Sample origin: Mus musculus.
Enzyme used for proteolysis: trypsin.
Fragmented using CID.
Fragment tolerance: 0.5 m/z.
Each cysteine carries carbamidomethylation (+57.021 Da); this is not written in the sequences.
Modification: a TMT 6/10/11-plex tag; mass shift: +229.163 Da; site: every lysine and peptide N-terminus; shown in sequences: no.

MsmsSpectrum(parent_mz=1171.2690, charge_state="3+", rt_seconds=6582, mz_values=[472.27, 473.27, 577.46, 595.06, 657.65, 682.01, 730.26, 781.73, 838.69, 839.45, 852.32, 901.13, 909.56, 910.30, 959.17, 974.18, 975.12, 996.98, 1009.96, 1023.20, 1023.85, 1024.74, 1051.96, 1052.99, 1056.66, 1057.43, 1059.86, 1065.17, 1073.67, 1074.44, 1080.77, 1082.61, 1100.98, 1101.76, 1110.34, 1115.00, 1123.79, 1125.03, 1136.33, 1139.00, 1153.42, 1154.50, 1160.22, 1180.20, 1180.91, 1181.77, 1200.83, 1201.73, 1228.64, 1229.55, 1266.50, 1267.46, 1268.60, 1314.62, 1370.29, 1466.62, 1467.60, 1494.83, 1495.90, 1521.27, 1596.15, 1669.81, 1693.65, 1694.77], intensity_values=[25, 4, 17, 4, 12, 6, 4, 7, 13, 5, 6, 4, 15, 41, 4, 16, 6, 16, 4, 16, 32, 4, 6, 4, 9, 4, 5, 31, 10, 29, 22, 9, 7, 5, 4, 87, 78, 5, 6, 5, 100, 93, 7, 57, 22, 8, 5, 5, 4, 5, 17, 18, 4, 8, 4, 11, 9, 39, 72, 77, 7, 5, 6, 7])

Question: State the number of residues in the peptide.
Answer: Length: 29 residues.

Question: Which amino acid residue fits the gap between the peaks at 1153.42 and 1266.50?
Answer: gap=113.08; residue=leucine or isoleucine (L/I); residue mass=113.08

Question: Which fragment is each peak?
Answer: {"y4": 472.27, "y8": 959.17, "y10 +PP": 1153.42, "y10^2+": 577.46, "y11 +L": 1266.50, "y13 +TV": 1466.62, "y15 +QV": 1693.65, "b4": 730.26, "b10": 1314.62, "b10^2+": 657.65, "b13^2+ +EFL": 852.32, "b14^2+ +D": 910.30, "b15^2+ +Q": 974.18, "b16^2+ +V": 1023.85, "b17^2+ +T": 1074.44, "b18^2+ +V": 1123.79, "b19^2+ +L": 1180.20, "b20^2+ +P": 1228.64, "b23^2+ +PGE": 1370.29, "y10-NH3": 1136.33, "b17-H2O^2+": 1065.17, "y15-H2O^2+ or y15-NH3^2+": 838.69, "y28^3+ or y9": 1056.66, "b18-H2O^2+ or b18-NH3^2+": 1115.00, "y13 13C": 1467.60, "y15 13C": 1694.77}

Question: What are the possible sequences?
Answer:
  DRNDLVSGIDEFLDQVTVLPPGEWDPSIR - 99%